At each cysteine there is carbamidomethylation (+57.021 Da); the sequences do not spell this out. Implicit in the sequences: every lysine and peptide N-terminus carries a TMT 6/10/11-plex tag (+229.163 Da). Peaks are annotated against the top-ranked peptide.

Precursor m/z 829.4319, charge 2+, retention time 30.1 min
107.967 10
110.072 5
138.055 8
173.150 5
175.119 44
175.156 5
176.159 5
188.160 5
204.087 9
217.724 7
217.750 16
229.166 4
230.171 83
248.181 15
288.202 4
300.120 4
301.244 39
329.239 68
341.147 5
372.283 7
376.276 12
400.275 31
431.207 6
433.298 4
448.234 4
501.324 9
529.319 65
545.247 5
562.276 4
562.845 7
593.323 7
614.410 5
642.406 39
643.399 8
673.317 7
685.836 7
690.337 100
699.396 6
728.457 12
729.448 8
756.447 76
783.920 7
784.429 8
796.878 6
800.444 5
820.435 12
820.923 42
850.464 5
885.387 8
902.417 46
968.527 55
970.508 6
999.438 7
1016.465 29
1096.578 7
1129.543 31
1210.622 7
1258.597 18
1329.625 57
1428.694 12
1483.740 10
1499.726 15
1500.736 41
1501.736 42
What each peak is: 175.12: y(1), 230.17: tag ion, 288.20: y(2), 301.24: a(1), 329.24: b(1), 341.15: int PDQ, 372.28: a(2), 400.28: b(2), 431.21: y(3)-NH3, 448.23: y(3), 501.32: a(3), 529.32: b(3), 545.25: y(4)-NH3, 562.28: y(4), 614.41: a(4), 642.41: b(4), 690.34: y(5), 756.45: b(5), 820.92: prec-NH3^2+, 885.39: y(7)-NH3, 902.42: y(7), 968.53: b(7), 999.44: y(8)-NH3, 1016.47: y(8), 1096.58: b(8), 1129.54: y(9), 1210.62: b(9), 1258.60: y(10), 1329.63: y(11), 1483.74: b(11)
Matches:
* VAELNPDQNCIR	99%
Modifications: only the fixed ones; Error: +2.2 ppm; Explained intensity: 73%; Backbone bonds with an ion: 10 of 11; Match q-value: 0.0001; Neutral mass: 1656.849 Da

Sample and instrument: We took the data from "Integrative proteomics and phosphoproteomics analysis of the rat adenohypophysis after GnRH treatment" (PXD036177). The sample derives from Rattus norvegicus. Recorded for this sample: material: adenohypophysis; multiplexed conditions: negative control and GnRH (gonadorelin) treated. Protease: trypsin. Precursors were fragmented using HCD; instrument: Q Exactive HF.